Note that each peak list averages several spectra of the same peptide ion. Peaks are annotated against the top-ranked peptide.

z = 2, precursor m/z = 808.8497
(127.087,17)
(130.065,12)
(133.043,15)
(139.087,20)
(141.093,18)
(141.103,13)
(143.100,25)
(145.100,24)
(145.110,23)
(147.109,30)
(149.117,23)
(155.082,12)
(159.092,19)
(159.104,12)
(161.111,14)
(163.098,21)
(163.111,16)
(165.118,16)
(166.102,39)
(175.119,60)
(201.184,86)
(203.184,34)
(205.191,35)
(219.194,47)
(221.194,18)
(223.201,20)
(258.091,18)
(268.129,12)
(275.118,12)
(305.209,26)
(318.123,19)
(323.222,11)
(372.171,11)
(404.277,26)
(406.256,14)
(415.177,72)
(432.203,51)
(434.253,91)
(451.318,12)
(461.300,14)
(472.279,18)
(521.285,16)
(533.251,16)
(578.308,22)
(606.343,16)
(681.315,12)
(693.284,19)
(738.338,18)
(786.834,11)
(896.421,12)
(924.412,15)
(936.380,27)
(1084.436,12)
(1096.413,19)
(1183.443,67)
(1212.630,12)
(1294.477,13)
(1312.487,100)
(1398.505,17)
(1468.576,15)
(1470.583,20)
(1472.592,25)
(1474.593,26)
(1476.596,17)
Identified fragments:
175.119 → y1 +R
432.203 → y3 +PC[Carbamidomethyl]
533.251 → y4 +T
693.284 → y5 +C[Carbamidomethyl]
936.380 → y7 +GW
1096.413 → y8 +C[Carbamidomethyl]
1183.443 → y9 +S
434.253 → b1 +[iTRAQ8plex]-E
521.285 → b2 +S
681.315 → b3 +C[Carbamidomethyl]
738.338 → b4 +G
924.412 → b5 +W
1084.436 → b6 +C[Carbamidomethyl]
318.123 → y2-17
415.177 → y3-17
406.256 → a1
896.421 → a5
133.043 → imm(C(cam))
159.092 → imm(W)
305.209 → tag ion
Best hit: [iTRAQ8plex]-ESC[Carbamidomethyl]GWC[Carbamidomethyl]TPC[Carbamidomethyl]R
Assignment confidence: 0.99
Intensity explained: 37%
Bonds covered: 8 of 9
Protein: NADH-quinone oxidoreductase subunit F (nuoF, P31979)
Protein positions: 349-358
Protein's organism: Escherichia coli

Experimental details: The sample material stems from Escherichia coli. Fragmentation: HCD.